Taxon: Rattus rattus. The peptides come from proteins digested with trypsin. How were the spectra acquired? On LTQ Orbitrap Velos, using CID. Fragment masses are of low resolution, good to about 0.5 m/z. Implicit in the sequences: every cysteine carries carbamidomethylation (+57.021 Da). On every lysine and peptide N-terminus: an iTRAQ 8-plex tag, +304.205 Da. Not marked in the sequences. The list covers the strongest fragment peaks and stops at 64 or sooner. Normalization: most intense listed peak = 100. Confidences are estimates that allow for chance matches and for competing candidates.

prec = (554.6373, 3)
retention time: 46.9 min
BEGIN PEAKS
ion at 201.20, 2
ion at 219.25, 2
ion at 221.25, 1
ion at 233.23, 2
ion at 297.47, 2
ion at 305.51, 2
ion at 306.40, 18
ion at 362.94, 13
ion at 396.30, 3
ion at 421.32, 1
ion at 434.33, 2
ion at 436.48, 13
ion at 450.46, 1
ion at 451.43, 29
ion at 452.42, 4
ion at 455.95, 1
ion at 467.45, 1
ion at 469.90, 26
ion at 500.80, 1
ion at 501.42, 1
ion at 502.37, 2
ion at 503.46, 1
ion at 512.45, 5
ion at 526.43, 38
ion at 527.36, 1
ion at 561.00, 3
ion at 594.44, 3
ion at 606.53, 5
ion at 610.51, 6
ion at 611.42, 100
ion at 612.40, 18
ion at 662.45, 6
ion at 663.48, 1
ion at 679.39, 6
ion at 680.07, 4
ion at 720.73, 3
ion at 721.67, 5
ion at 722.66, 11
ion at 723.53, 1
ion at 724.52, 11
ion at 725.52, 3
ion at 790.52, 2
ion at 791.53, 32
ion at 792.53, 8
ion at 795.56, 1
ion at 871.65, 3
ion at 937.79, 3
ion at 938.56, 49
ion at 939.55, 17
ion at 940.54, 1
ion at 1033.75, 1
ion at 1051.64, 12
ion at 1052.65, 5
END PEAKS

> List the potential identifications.
EDIEFICK (99%)

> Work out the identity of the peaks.
y2(2+) = 306.40, y3(2+) = 362.94, b4(2+) = 396.30, b1 = 434.33, y4(2+) = 436.48, y1 = 451.43, y1 M+1 = 452.42, b5(2+) = 469.90, b6(2+) = 526.43, y2-NH3 = 594.44, y2 = 611.42, y2 M+1 = 612.40, b3 = 662.45, b3 M+1 = 663.48, y3 = 724.52, y3 M+1 = 725.52, b4 = 791.53, b4 M+1 = 792.53, y4 = 871.65, b5 = 938.56, b5 M+1 = 939.55, b6 = 1051.64, b6 M+1 = 1052.65

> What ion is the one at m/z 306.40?
The peak at m/z 306.40 belongs to y2(2+), i.e. the last 2 residues (CK), charge 2+.

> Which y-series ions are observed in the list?
y1, y2, y3 and y4.

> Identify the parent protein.
T-complex protein 1 subunit delta (Cct4, Q7TPB1, Rattus norvegicus), residues 331 to 338.